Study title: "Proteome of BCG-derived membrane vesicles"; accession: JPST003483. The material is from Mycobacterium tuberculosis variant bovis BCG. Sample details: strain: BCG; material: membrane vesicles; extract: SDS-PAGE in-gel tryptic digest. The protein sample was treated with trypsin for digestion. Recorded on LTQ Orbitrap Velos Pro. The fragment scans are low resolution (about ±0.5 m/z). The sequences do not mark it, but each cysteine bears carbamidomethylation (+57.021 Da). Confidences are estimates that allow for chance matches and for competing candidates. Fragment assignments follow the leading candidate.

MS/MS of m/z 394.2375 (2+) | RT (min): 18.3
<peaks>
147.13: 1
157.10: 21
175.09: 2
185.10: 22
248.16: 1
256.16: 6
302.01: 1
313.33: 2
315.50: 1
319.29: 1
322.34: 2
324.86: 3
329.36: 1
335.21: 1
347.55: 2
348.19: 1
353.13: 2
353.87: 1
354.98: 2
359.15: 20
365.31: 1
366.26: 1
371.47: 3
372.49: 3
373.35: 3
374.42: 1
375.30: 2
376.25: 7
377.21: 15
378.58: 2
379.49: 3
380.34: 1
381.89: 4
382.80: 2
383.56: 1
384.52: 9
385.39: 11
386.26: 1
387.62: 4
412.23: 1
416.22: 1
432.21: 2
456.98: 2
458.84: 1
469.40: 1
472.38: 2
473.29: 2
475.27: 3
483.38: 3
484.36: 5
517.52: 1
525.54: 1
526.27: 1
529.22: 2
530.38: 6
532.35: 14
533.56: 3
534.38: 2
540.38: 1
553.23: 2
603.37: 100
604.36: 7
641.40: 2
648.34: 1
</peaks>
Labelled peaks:
- 475.27: y5
- 532.35: y6 +G
- 603.37: y7 +A
- 359.15: y8^2 +I
- 185.10: b2 +AI
- 256.16: b3 +A
- 157.10: a2
- 385.39: p-18^2
- 604.36: y7 13C
Possible sequences:
  AIAGGVATK - 0.98
PTMs: none
Molecular formula: C34H62N10O11
Monoisotopic mass: 786.4600 Da
Precursor mass error: +0.6 ppm
Explained intensity: 61%
Bond coverage: 4 of 8
Protein match: Decaprenyl-phosphate phosphoribosyltransferase (Rv3806c, P9WFR5)
Residues: 161-169
Neutral mass: 786.460 Da
Residues whose order the peaks leave open: G5-K9